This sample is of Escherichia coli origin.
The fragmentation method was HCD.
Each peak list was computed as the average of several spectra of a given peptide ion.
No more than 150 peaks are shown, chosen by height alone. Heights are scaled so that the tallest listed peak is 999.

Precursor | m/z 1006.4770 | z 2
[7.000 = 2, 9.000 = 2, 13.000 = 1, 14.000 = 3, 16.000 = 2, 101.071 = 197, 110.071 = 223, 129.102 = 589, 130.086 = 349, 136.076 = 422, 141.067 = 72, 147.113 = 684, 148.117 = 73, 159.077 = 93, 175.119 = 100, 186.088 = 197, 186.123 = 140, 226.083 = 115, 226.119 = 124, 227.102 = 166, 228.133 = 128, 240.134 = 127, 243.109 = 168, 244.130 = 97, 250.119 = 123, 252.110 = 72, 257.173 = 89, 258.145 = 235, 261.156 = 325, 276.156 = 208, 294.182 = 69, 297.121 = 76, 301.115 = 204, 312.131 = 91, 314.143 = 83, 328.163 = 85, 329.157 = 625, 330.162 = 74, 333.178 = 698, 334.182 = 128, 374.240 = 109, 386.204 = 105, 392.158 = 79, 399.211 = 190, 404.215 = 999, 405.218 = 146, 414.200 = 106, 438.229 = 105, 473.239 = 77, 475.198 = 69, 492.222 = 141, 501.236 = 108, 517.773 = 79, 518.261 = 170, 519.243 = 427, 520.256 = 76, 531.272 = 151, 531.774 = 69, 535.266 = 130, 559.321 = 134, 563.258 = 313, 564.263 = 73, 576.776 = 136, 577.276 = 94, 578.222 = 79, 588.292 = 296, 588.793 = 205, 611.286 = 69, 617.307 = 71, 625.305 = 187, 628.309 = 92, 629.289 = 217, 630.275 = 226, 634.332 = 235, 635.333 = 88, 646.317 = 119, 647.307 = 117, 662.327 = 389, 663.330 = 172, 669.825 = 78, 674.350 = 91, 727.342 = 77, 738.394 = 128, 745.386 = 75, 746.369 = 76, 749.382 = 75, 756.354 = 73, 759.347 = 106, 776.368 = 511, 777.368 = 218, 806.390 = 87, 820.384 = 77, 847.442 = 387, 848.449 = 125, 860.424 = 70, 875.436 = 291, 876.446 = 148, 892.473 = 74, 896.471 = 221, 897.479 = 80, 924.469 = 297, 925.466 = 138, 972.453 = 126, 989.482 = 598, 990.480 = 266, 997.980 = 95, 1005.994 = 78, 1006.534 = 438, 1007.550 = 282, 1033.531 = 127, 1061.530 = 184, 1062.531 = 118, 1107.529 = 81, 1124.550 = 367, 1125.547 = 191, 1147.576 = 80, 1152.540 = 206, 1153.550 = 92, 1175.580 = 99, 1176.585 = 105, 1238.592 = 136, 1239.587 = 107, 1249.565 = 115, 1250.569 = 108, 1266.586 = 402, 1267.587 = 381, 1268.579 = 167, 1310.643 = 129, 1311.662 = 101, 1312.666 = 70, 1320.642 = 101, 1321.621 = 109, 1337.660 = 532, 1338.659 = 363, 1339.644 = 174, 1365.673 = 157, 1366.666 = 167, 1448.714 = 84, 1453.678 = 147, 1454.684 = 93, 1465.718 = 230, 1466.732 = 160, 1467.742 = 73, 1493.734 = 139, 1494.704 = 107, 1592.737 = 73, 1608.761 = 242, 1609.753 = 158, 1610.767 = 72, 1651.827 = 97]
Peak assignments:
101.071 imm(Q)
129.102 y1-H2O
130.086 y1-NH3
136.076 imm(Y)
147.113 y1
148.117 y1 isotope
228.133 internal-VQ
258.145 y2-H2O
276.156 y2
312.131 b3-NH3
328.163 internal-NVN
329.157 b3
330.162 b3 isotope
333.178 y3
334.182 internal-YAV
386.204 y4-H2O
392.158 internal-NYN
404.215 y4
405.218 y4 isotope
414.200 internal-VQN[+0.9840]A
475.198 b4-NH3
492.222 b4
501.236 y5-H2O
519.243 y5
535.266 a5
563.258 b5
564.263 b5 isotope
576.776 b10 2+
577.276 b10 2+ isotope
629.289 y6-H2O
630.275 y6-NH3
634.332 a6
635.333 a6 isotope
647.307 y6
662.327 b6
663.330 b6 isotope
746.369 y7
759.347 b7-NH3
776.368 b7
777.368 b7 isotope
847.442 a8
848.449 a8 isotope
875.436 b8
876.446 b8 isotope
972.453 b9-NH3
989.482 b9
990.480 b9 isotope
1124.550 a10
1125.547 a10 isotope
1152.540 b10
1153.550 b10 isotope
1238.592 a11
1239.587 a11 isotope
1249.565 b11-NH3
1250.569 b11-NH3 isotope
1266.586 b11
1267.587 b11 isotope
1268.579 b11 2nd isotope
Suggested sequence: RGDYAVNVNYNVQN[+0.9840]AGEK, probability 99%
PTMs: deamidation on N14
Monoisotopic mass: 2010.9395 Da
Bond coverage: 15 of 17
Protein match: Membrane protein insertase YidC (yidC, P25714)
Organism: Escherichia coli
Order not shown by the fragments: R1-D3